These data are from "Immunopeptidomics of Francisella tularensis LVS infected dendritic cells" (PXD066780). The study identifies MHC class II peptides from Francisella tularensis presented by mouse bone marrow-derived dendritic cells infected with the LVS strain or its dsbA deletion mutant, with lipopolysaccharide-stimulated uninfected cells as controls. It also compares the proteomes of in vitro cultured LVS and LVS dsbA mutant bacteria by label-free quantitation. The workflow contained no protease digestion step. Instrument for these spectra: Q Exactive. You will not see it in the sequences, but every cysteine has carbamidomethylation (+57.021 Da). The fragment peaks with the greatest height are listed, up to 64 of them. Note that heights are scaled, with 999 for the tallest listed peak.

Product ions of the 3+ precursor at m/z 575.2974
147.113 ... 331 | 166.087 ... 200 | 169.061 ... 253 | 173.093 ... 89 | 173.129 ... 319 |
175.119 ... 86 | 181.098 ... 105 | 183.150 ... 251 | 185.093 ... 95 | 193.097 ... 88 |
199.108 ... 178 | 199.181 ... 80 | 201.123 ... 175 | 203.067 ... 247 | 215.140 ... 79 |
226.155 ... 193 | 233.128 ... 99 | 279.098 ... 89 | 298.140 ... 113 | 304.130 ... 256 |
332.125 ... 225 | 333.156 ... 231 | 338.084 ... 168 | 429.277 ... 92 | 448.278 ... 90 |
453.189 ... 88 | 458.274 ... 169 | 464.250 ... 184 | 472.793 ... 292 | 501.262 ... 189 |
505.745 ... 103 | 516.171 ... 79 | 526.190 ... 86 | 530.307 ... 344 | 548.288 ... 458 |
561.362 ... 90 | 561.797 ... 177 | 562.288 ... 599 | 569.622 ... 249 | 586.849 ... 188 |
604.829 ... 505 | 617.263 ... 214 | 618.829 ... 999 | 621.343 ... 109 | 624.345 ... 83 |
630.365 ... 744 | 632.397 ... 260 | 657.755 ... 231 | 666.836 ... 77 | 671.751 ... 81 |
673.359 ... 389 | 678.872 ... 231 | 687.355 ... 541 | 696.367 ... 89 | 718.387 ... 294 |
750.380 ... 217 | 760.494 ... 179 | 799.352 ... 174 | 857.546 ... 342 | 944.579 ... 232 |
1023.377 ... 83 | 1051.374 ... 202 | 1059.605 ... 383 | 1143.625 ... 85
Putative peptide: EGYDSIDSPKAITSLK
Conf.: 0.99
Mods: none
Molecular formula: C75H122N18O28
Error: +1.6 ppm
Explained intensity: 32%
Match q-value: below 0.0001
Source protein: 26S proteasome non-ATPase regulatory subunit 11 (Psmd11, Q8BG32)
Location: 237-252
Order taken from the database: E1-D4, T13-L15
Marked peaks:
147.113 ... 331 y(1) | 166.087 ... 200 n/a | 169.061 ... 253 b(2)-H2O | 173.093 ... 89 n/a | 173.129 ... 319 n/a |
175.119 ... 86 n/a | 181.098 ... 105 n/a | 183.150 ... 251 n/a | 185.093 ... 95 n/a | 193.097 ... 88 n/a |
199.108 ... 178 n/a | 199.181 ... 80 n/a | 201.123 ... 175 n/a | 203.067 ... 247 n/a | 215.140 ... 79 n/a |
226.155 ... 193 n/a | 233.128 ... 99 n/a | 279.098 ... 89 n/a | 298.140 ... 113 n/a | 304.130 ... 256 n/a |
332.125 ... 225 b(3)-H2O | 333.156 ... 231 n/a | 338.084 ... 168 n/a | 429.277 ... 92 y(8)(2+) | 448.278 ... 90 y(4) |
453.189 ... 88 n/a | 458.274 ... 169 n/a | 464.250 ... 184 n/a | 472.793 ... 292 y(9)(2+) | 501.262 ... 189 n/a |
505.745 ... 103 n/a | 516.171 ... 79 n/a | 526.190 ... 86 n/a | 530.307 ... 344 y(10)(2+) | 548.288 ... 458 n/a |
561.362 ... 90 y(5) | 561.797 ... 177 n/a | 562.288 ... 599 n/a | 569.622 ... 249 p-NH3(3+) | 586.849 ... 188 y(11)(2+) |
604.829 ... 505 n/a | 617.263 ... 214 n/a | 618.829 ... 999 n/a | 621.343 ... 109 n/a | 624.345 ... 83 n/a |
630.365 ... 744 y(12)(2+) | 632.397 ... 260 y(6) | 657.755 ... 231 n/a | 666.836 ... 77 n/a | 671.751 ... 81 n/a |
673.359 ... 389 n/a | 678.872 ... 231 y(13)-H2O(2+) | 687.355 ... 541 n/a | 696.367 ... 89 n/a | 718.387 ... 294 n/a |
750.380 ... 217 n/a | 760.494 ... 179 y(7) | 799.352 ... 174 n/a | 857.546 ... 342 y(8) | 944.579 ... 232 y(9) |
1023.377 ... 83 n/a | 1051.374 ... 202 n/a | 1059.605 ... 383 y(10) | 1143.625 ... 85 n/a